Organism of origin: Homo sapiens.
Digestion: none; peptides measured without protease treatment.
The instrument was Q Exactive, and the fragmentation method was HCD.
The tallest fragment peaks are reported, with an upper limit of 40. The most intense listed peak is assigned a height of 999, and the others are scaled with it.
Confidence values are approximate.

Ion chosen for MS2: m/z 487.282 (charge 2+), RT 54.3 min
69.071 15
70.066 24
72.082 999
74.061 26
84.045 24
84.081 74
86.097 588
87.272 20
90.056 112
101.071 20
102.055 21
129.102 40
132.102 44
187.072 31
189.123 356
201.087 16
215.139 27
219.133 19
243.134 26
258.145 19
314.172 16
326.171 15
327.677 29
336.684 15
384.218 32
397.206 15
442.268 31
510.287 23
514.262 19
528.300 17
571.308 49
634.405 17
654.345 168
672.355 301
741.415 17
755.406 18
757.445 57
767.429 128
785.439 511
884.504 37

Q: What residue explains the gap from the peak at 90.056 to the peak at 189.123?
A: The gap amounts to 99.067; the matching residue is valine (V) at residue mass 99.068.

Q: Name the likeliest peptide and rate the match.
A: KEAIETIVA - almost certain, 99%

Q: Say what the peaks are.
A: 72.082 Imm-V, 74.061 Imm-T, 84.045 Imm-E-H2O, 84.081 Imm-K-NH3, 86.097 Imm-L/I, 90.056 y1, 102.055 Imm-E, 189.123 y2, 201.087 int(EA), 215.139 int(TI), 243.134 int(IE), 258.145 b2, 314.172 int(EAI), 327.677 b6-H2O(2+), 336.684 b6(2+), 384.218 b7-H2O(2+), 442.268 b4, 571.308 b5, 654.345 b6-H2O, 672.355 b6, 757.445 a7, 767.429 b7-H2O, 785.439 b7, 884.504 b8